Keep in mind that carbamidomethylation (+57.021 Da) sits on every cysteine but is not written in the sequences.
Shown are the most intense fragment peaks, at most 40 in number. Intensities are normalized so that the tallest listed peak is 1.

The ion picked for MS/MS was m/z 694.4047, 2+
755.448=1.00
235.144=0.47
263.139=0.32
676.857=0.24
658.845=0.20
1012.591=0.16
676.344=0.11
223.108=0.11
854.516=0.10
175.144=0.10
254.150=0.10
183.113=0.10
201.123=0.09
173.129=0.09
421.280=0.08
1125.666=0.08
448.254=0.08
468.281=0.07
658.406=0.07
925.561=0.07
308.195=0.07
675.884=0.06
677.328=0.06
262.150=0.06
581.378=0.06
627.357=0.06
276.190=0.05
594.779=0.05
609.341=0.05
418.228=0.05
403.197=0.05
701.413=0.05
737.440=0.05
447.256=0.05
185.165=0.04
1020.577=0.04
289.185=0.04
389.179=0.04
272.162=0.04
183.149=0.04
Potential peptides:
  YVISAVPPILGMK - 99%
Modified residues: none | Molecular formula: C66H110N14O16S | Precursor mass error: +0.3 ppm | Matched intensity: 64% | Cleavages seen: 7 of 12 | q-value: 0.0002 | From protein: Amine oxidase (MAOB, G9K9E7)
Fragment ions: y7 = 755.448, a2 = 235.144, b2 = 263.139, y10 = 1012.591, y8 = 854.516, ISA-H2O internal = 254.150, IS-H2O internal = 183.113, IS internal = 201.123, IS-CO internal = 173.129, PPIL internal = 421.280, y11 = 1125.666, y4 = 448.254, y6 = 658.406, y9 = 925.561, PPI internal = 308.195, PPILGM internal = 609.341, ISA internal = 272.162

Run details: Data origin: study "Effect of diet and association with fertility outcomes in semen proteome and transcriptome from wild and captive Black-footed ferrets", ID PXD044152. Derived from Mustela nigripes. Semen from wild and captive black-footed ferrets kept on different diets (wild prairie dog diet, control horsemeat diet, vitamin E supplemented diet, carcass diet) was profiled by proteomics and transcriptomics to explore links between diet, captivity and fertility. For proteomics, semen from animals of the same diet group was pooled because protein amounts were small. Experimental condition: material: semen (pooled by diet group); method: C18 nanoLC 60 min, Orbitrap Exploris 480, data-dependent acquisition. Cleavage enzyme: trypsin.